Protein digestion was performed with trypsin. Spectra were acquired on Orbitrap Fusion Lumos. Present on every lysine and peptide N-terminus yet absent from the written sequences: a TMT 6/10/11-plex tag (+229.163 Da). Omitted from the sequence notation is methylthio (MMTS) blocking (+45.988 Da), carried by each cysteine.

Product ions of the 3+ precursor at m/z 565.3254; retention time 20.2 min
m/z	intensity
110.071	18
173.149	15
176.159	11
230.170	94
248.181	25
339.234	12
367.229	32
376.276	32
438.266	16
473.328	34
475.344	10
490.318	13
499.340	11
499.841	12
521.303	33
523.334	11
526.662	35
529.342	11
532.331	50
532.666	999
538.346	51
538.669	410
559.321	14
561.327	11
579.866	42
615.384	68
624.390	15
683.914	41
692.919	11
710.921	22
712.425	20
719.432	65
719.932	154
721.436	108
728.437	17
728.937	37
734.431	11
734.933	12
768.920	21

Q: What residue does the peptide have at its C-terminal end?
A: K = lysine.

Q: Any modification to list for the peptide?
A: Yes. To be listed: phosphorylation on T3.

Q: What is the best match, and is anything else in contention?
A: HAT(ph)ENKVK
Confidence: very high, 99%

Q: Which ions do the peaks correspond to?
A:
y1 376.276
y2 475.344
y5++ 538.346
b1 367.229
b2 438.266
y5-H2O++ 529.342
y6-H3PO4++ 579.866
y7-H3PO4++ 615.384
b3-H3PO4 521.303
b6-H3PO4++ 561.327
a1 339.234
precursor-H3PO4+++ 532.666
precursor-H2O+++ 559.321
H immonium 110.071
whole tag 230.170

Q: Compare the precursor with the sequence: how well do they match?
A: Calc. m/z 565.3250, error +0.7 ppm.